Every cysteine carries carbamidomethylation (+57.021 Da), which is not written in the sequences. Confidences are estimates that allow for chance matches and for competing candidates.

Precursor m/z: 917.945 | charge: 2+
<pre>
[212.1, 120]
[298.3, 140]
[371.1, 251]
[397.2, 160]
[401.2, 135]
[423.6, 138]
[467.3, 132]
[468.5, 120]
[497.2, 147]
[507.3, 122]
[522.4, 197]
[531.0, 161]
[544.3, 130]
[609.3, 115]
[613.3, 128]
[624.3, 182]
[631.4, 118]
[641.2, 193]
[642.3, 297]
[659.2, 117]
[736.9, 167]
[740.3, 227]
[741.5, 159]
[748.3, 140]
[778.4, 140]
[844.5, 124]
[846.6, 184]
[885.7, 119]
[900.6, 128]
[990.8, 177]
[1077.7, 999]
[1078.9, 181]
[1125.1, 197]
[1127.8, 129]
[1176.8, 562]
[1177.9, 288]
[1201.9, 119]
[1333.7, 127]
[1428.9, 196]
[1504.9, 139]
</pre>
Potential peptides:
  DTNGDGVVSPQEAAAYIK: probable, 90%
Modifications: none
Elemental formula: C78H123N21O30
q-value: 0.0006
Protein: EF-hand domain-containing protein (DR_2240, Q9RS87)
Residues: 19-36
Taxon: Deinococcus radiodurans
Residues whose order the peaks leave open: D1-N3, G4-V7, P10-K18
Peak labels: 631.4: a7 | 642.3: b7-NH3 | 990.8: y9 | 1077.7: y10 | 1078.9: y10 isotope | 1176.8: y11 | 1177.9: y11 isotope | 1504.9: y15

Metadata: The protein sample was treated with trypsin for digestion. Method used for fragmentation: HCD. Low-resolution MS/MS; allow 0.5 m/z on fragment masses.